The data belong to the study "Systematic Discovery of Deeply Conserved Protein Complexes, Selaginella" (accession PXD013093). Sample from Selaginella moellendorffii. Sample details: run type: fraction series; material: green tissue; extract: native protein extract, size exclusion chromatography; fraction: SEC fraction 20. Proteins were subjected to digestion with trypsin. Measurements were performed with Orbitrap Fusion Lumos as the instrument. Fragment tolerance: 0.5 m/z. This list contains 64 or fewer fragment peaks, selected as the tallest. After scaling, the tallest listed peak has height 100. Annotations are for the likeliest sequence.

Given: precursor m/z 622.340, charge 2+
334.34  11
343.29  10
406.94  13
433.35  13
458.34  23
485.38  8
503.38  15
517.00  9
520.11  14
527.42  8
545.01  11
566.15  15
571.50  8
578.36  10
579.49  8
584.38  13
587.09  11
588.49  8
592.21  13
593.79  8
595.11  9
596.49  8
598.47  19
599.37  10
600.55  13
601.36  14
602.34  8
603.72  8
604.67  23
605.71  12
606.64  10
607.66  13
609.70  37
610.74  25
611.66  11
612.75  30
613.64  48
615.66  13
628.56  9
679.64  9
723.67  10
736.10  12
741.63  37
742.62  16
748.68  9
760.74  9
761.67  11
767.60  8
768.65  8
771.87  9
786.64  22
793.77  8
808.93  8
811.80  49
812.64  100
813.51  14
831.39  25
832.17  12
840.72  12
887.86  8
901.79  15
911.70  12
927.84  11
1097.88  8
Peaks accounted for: 343.29 (y3); 458.34 (y4); 485.38 (b6-H2O); 503.38 (b6); 571.50 (y5); 593.79 (y12 2+); 598.47 (b7-H2O); 613.64 (parent-H2O 2+); 628.56 (y6); 741.63 (y7); 742.62 (y7 iso1); 786.64 (b9); 840.72 (y8); 901.79 (b10); 927.84 (y9); 1097.88 (b12)
Best hit: GGMASVIGLDPVK
Match confidence: 99%
Alternative assignments: none found
Modifications: none | Elemental formula: C54H94N14O17S | Calculated monoisotopic mass: 1242.6642 Da | Matched intensity: 27% | Bonds covered: 9 of 12 | Order not shown by the fragments: G2-A4, P11-V12